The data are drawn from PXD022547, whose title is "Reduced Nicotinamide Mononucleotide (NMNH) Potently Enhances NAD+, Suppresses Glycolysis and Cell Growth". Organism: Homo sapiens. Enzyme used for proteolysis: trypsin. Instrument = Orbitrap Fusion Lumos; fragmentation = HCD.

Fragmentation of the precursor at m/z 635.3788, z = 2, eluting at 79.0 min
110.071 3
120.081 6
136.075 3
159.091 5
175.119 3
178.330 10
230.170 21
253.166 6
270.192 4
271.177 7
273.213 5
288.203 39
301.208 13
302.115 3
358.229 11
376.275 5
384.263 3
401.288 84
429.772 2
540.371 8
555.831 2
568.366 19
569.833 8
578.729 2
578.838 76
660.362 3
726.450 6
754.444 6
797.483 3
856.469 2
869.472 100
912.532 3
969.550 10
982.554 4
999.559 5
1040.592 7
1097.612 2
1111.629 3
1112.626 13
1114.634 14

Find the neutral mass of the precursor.
M = (m/z − 1.00728) × 2 = 1268.743 Da.

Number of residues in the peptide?
The peptide is 9 residues long.

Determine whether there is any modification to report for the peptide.
Yes. On the peptide: a TMT 6/10/11-plex tag on the N-terminus.

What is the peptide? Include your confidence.
(tmt)-AGPIWDLRL
Probability correct: 99%

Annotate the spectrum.
159.091: imm(W), 230.170: intact tag, 270.192: y2-18, 271.177: y2-17, 273.213: a1, 288.203: y2, 301.208: b1, 302.115: WD internal, 358.229: b2, 384.263: y3-17, 401.288: y3, 540.371: a4, 568.366: b4, 569.833: b8^2, 726.450: a5, 754.444: b5, 869.472: b6, 912.532: y7, 969.550: y8, 982.554: b7

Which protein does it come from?
Heterogeneous nuclear ribonucleoprotein Q (SYNCRIP, O60506), residues 185 to 193 (shared; other genes: 1).

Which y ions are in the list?
y2, y3, y7 and y8.

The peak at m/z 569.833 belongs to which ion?
m/z 569.833 = b8^2; the first 8 residues (AGPIWDLR), charge 2+.